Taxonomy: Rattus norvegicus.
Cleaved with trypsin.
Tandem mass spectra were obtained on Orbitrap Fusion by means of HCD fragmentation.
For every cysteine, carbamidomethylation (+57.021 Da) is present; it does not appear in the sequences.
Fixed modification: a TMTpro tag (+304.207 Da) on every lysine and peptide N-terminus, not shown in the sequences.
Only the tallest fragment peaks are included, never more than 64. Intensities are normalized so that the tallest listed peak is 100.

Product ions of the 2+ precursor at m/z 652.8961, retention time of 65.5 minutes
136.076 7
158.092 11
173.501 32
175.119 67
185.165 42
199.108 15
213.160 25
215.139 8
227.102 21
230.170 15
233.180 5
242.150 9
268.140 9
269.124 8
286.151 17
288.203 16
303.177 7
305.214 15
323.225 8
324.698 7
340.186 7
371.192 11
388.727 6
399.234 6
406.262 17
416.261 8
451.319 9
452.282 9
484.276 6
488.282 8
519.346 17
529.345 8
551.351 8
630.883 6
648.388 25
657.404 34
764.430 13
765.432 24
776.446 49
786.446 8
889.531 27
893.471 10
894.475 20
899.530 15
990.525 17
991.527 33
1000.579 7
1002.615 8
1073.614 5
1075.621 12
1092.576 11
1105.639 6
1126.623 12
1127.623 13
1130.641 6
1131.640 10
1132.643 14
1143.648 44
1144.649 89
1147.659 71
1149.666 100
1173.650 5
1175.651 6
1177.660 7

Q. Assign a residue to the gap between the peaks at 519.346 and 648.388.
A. Measured gap 129.042 versus residue mass 129.043: a match to glutamate (E).

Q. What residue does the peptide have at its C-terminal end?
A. Arginine, symbol R.

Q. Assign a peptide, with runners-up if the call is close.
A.
1. TLEQLIQR - very high

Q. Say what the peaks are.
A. 158.092 (y(1)-NH3), 175.119 (y(1)), 286.151 (y(2)-NH3), 303.177 (y(2)), 305.214 (whole tag), 371.192 (internal LEQ), 399.234 (y(3)-NH3), 406.262 (b(1)), 416.261 (y(3)), 484.276 (internal LEQL), 519.346 (b(2)), 529.345 (y(4)), 648.388 (b(3)), 657.404 (y(5)), 776.446 (b(4)), 786.446 (y(6)), 889.531 (b(5)), 899.530 (y(7)), 1002.615 (b(6))

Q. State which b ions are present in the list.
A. b1, b2, b3, b4, b5 and b6.